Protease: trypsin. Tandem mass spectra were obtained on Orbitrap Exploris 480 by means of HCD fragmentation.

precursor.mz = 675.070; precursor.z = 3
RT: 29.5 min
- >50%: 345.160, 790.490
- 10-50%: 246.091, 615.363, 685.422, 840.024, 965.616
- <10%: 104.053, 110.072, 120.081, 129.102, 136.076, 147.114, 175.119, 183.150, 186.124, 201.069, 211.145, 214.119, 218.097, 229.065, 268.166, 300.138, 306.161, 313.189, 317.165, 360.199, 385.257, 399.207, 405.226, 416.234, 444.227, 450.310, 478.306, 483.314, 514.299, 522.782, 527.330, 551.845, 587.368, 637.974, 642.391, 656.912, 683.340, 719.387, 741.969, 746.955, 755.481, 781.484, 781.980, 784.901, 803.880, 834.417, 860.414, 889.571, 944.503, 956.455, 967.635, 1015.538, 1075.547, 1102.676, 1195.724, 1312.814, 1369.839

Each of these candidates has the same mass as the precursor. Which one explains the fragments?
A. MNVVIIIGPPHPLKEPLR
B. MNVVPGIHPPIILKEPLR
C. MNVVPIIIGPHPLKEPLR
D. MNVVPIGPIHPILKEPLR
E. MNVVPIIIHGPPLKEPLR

Option D, MNVVPIGPIHPILKEPLR.

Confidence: 0.99
Matched peaks: 104.053: imm. M, 110.072: imm. H, 175.119: y1, 183.150: internal PI-CO, 186.124: internal NV-CO, 211.145: internal PI, 214.119: internal NV, 218.097: a2, 229.065: b2-NH3, 246.091: b2, 268.166: internal PIG, 313.189: y5-NH3²⁺, 317.165: a3, 345.160: b3, 385.257: y3, 405.226: internal GPIH, 416.234: a4, 444.227: b4, 478.306: internal PIGPI, 483.314: y8²⁺, 514.299: y4, 551.845: y9²⁺, 615.363: internal PIGPIH, 642.391: y5, 656.912: y11²⁺, 685.422: y12²⁺, 741.969: y13²⁺, 755.481: y6, 781.484: y14-H2O²⁺, 781.980: y14-NH3²⁺, 790.490: y14²⁺, 840.024: y15²⁺, 965.616: y8, 1102.676: y9, 1312.814: y11, 1369.839: y12